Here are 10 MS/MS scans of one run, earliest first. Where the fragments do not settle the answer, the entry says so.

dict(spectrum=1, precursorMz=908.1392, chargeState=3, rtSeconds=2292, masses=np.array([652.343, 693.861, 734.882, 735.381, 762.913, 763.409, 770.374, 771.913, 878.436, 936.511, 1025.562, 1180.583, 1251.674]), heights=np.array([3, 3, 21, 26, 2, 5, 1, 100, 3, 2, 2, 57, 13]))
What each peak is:
763.409,b7
Rank 1: YKDLVSGRDMSTNIQLQAGDTLVVP as its M+2 isotope (very low); or M(+15.99)RAVYHIEDGDIVVTALPHQVSGAK (very low)
The evidence is split between these peptides.
Precursor neutral mass: 2721.396 Da (M+2 peak)

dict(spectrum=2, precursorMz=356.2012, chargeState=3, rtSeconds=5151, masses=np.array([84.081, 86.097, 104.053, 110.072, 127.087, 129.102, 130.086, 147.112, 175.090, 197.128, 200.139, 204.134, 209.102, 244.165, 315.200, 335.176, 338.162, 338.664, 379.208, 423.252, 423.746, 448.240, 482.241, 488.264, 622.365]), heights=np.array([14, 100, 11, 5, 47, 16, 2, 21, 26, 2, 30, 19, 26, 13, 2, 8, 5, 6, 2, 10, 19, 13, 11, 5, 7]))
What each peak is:
147.112,y1
244.165,y2
315.200,y3
622.365,y6
129.102,y1-H2O
130.086,y1-NH3
423.746,y8-NH3^2+
175.090,a2
209.102,internal-HA
379.208,internal-GLHA
84.081,imm K-NH3
86.097,imm L/I
104.053,imm M
110.072,imm H
Rank 1: AMQLGLHAPK as its M+1 isotope (medium)
Precursor neutral mass: 1065.582 Da (M+1 peak)

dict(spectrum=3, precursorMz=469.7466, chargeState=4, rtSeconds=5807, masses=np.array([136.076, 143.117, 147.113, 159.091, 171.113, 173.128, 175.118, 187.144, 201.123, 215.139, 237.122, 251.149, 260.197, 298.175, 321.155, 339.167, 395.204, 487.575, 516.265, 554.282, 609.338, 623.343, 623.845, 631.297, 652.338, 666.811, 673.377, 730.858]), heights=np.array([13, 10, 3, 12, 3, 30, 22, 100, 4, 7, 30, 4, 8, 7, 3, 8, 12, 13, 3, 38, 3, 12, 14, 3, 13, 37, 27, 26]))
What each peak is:
175.118,y1
652.338,y5
395.204,y6^2+
516.265,y8^2+
631.297,y10^2+
666.811,y11^2+
730.858,y12^2+
487.575,y12^3+
554.282,y14^3+
215.139,b2
187.144,a2
173.128,internal-LS-CO
201.123,internal-LS
136.076,imm Y
Rank 1: TLSLKADDLEHYKGER as its M+1 isotope (fairly high); or TLSLKGEDLEHYKGER as its M+1 isotope (very low)
The evidence is split between these peptides.
Modifications: none
Cleavages seen: 8 of 15
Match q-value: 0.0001
Protein match: DNA topoisomerase 4 subunit A (parC, Q88DB5)
Position in protein: 714-729
Precursor neutral mass: 1874.957 Da (M+1 peak)

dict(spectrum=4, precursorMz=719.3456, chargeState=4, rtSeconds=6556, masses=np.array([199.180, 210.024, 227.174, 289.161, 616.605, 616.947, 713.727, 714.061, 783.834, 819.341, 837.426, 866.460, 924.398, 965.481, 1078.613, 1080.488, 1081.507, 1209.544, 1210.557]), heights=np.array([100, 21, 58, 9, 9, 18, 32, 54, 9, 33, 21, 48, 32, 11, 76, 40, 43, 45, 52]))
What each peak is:
289.161,y3
783.834,y13^2+
819.341,y14^2+
924.398,y16^2+
616.605,y16^3+
227.174,b2
1080.488,y19-NH3^2+
199.180,a2
Rank 1: LLQHFGIDTPLAAC(+57.02)HEHNERDEGGR as its M+2 isotope (low)
Precursor neutral mass: 2873.353 Da (M+2 peak)

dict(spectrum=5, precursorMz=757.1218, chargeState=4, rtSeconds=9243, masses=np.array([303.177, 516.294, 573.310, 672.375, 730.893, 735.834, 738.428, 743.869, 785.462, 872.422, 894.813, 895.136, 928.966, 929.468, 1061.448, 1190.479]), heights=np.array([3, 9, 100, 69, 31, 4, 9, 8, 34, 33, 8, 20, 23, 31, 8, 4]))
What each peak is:
303.177,y3
516.294,y5
573.310,y6
672.375,y7
785.462,y8
1190.479,b10
Rank 1: NTYQM(+15.99)HNEGVLSAYKDNASVIVGNVAGR as its M+2 isotope (low)
Precursor neutral mass: 3024.458 Da (M+2 peak)

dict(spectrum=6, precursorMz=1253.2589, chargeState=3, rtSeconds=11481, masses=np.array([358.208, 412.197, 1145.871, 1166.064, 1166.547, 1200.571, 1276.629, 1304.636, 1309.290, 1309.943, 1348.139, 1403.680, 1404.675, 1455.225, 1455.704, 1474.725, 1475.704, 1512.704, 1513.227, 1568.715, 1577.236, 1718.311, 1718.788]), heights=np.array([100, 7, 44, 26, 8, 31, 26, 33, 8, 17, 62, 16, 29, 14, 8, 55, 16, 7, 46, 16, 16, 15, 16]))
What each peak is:
1304.636,y24^2+
1348.139,y25^2+
1404.675,y26^2+
1455.225,y27^2+
1512.704,y28^2+
1718.311,y31^2+
1145.871,y31^3+
1718.788,b32-NH3^2+
412.197,internal-PWQ
Rank 1: SAYPWQDTLSGPDSLAQMQLNNPDASGNIRPQER as its M+1 isotope (low); or SAYPWQ(+0.98)DTLSGPDSLAQMQLNNPDASGNIRPQER (very low)
Deamidation and a 13C precursor both add about 1 Da.
Precursor neutral mass: 3756.755 Da (M+1 peak)

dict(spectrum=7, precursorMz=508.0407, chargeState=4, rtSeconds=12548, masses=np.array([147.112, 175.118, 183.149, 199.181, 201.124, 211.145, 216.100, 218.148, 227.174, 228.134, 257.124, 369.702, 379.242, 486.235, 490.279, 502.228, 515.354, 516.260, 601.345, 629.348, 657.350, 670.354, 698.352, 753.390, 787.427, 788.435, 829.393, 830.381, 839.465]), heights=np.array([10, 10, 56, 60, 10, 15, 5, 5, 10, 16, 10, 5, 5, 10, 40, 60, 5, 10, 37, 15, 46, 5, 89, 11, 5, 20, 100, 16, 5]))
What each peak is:
147.112,y1
218.148,y2
515.354,y5
516.260,b4
629.348,b5
201.124,y2-NH3
601.345,a5
Rank 1: RVEMLLTPQNTMVALLAK as its M+1 isotope (low)
Precursor neutral mass: 2028.134 Da (M+1 peak)

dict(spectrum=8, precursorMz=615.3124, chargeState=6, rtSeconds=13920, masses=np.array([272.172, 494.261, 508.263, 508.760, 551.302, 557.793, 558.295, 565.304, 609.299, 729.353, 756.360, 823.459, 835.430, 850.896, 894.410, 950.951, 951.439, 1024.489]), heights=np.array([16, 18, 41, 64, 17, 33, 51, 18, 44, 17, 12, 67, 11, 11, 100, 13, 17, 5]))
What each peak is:
850.896,y15^2+
894.410,y16^2+
950.951,y17^2+
823.459,b7
Rank 1: VIRVPEEVGGPGANYVFLSSMIHAHADDLFQGMK as its M+2 isotope (low)
Precursor neutral mass: 3685.831 Da (M+2 peak)

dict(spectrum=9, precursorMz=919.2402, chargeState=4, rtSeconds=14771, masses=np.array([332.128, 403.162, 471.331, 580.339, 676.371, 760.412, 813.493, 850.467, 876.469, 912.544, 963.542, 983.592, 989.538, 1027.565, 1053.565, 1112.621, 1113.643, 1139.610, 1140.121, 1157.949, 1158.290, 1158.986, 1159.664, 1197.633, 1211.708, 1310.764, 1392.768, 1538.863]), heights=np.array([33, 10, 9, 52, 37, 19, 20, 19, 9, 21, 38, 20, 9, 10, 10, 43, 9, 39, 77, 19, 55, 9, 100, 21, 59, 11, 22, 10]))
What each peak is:
471.331,y4
813.493,y7
912.544,y8
983.592,y9
1112.621,y10
1211.708,y11
1310.764,y12
1538.863,y14
332.128,b3
403.162,b4
Rank 1: MAEALNAIRPTLSYGDFANVDIVVEAVVENPKVK as its M+1 isotope (fairly high)
Modifications: none
Cleavages seen: 10 of 33
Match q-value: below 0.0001
Protein match: Fatty acid oxidation complex subunit alpha (fadB, Q88L02)
Position in protein: 375-408
Precursor neutral mass: 3672.932 Da (M+1 peak)

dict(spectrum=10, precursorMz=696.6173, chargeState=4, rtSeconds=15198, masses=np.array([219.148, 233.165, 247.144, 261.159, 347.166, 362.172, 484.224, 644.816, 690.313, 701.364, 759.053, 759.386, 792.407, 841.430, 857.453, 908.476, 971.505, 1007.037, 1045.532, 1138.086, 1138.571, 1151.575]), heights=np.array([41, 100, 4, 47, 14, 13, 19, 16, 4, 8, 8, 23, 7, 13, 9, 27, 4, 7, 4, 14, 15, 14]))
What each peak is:
908.476,y9
1045.532,y10
857.453,y16^2+
971.505,y18^2+
1007.037,y19^2+
1138.086,y21^2+
759.053,y21^3+
261.159,b2
233.165,a2
219.148,internal-FV-CO
247.144,internal-FV
362.172,internal-FVD
759.386,y21^3+ isotope
Rank 1: LFFVDFADIHFISALHGTGVGNLYK as its M+2 isotope (fairly high)
Modifications: none
Cleavages seen: 7 of 24
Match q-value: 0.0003
Protein match: GTPase Der (der, Q88PJ3)
Position in protein: 332-356
Precursor neutral mass: 2782.440 Da (M+2 peak)

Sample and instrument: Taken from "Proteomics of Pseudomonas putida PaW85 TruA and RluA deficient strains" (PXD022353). The sample analysed here came from Pseudomonas putida KT2440. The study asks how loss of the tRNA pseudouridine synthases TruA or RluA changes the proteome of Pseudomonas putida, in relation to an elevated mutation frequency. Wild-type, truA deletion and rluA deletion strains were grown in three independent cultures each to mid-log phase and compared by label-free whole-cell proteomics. Recorded for this sample: strain: PaW85 (KT2440 isogenic); material: whole cells; genotype: truA deletion; medium: M9 glucose + casamino acids; time: mid-log phase. Proteolysis was carried out with trypsin. Source instrument: LTQ Orbitrap XL.